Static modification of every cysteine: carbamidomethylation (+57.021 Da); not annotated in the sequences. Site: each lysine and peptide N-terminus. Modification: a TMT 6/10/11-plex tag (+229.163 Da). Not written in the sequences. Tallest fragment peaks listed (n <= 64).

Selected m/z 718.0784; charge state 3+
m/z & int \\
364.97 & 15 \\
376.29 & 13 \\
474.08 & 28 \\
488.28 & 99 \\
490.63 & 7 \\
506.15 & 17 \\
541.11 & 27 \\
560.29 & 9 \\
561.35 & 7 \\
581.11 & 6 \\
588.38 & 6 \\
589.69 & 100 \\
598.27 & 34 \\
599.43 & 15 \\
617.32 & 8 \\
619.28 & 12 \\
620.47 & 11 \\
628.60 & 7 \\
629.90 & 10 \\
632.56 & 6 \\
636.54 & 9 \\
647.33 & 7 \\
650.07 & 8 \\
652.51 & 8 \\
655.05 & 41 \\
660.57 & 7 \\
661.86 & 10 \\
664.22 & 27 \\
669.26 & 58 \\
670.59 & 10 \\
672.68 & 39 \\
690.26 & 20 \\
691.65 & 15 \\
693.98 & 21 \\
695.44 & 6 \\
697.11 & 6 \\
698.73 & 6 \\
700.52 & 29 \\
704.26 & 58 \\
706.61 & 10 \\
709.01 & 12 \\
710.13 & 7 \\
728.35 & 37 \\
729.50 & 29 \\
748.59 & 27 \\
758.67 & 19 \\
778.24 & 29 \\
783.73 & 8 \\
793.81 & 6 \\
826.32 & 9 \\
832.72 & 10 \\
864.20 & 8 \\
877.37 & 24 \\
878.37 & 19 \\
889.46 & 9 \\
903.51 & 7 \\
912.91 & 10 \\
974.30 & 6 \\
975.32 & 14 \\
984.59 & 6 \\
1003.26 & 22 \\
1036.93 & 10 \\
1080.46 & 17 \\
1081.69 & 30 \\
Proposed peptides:
1. VTPAPLS[Phospho]PPPSAPAALK | 95%
PTMs: phosphorylation on S7
Calculated monoisotopic mass: 2151.2110 Da
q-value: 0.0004
Observed mass: 2151.213 Da
Labelled peaks: 376.29: y_1, 560.29: y_3, 728.35: y_5, 1080.46: y_9, 541.11: y_9^2, 589.69: y_10^2, 672.68: y_11^2, 778.24: y_13^2, 912.91: y_16^2, 598.27: b_4, 695.44: b_5, 975.32: b_7, 832.72: b_15^2, 903.51: y_16-H2O^2, 877.37: b_7-H3PO4, 628.60: b_11-H3PO4^2, 488.28: b_7^2 or b_8-H3PO4^2, 599.43: b_4 isotope

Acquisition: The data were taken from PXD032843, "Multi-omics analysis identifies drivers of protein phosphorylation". Sampled organism(s): Mus musculus. For digestion, trypsin was used. Fragmented using CID. Low-resolution MS/MS; allow 0.5 m/z on fragment masses.